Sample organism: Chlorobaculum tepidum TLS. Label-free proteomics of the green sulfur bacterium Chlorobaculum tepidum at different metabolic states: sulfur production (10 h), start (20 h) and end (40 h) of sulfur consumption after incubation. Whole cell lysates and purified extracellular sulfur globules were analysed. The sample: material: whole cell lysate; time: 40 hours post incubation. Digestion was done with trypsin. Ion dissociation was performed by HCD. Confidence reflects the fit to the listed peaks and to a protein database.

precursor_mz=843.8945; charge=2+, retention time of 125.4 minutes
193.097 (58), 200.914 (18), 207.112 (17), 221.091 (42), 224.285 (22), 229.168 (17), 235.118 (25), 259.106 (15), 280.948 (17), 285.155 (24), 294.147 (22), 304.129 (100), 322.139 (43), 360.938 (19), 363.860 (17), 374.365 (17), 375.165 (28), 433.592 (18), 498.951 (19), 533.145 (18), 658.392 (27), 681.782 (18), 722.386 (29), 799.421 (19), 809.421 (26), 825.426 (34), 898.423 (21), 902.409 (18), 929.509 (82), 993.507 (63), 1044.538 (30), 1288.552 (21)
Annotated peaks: 294.147 is y2 +M[Oxidation]K; 722.386 is y6; 809.421 is y7 +S; 993.507 is y9 +PS; 221.091 is b2 +GY; 322.139 is b3 +T; 658.392 is y6-CH4SO; 929.509 is y9-CH4SO; 1044.538 is y10-CH4SO; 304.129 is b3-H2O; 375.165 is b4-H2O; 193.097 is a2
Proposed sequence: GYTAWDPSSPAFLM[Oxidation]K
Estimated confidence: probable, 90%
Modifications: oxidation on M14
Chemical formula: C78H111N17O23S
Calculated monoisotopic mass: 1685.7759 Da
Mass error: -0.9 ppm
Intensity explained: 58%
Protein: Glutamine synthetase (glnA, Q8KCK4)
Residues: 128-142
Taxon: Chlorobaculum tepidum